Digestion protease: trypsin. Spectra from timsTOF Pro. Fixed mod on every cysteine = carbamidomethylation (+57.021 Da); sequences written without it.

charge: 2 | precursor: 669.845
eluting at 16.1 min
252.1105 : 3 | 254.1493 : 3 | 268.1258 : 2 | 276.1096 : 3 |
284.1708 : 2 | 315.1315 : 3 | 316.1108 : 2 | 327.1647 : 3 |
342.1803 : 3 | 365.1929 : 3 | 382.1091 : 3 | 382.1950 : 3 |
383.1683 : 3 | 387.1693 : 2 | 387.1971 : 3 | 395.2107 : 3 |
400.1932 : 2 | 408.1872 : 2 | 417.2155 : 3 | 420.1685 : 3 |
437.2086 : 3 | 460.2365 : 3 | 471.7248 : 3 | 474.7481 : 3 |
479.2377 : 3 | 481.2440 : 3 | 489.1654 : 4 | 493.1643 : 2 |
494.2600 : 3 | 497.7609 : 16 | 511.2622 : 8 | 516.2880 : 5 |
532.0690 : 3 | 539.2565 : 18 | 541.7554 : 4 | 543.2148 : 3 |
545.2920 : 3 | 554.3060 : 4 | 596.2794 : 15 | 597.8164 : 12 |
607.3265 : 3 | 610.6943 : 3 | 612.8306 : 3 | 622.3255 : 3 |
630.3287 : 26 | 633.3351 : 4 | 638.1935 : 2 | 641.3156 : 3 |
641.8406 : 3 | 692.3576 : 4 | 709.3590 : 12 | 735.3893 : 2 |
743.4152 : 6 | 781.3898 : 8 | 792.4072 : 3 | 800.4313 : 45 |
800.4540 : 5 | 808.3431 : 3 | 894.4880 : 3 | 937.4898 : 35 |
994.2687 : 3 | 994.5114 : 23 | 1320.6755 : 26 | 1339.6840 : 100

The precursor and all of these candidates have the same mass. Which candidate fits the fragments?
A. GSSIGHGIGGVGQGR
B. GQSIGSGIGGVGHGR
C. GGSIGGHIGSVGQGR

Answer: A

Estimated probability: 99%
Matched peaks: 417.2155 y4, 516.2880 y5, 630.3287 y7, 743.4152 y8, 800.4313 y9, 937.4898 y10, 994.5114 y11, 497.7609 y11++, 554.3060 y12++, 597.8164 y13++, 539.2565 b6, 596.2794 b7, 709.3590 b8, 400.1932 y4-NH3, 327.1647 b4-H2O, 481.2440 b12-H2O++, 511.2622 a6, 365.1929 IGHG internal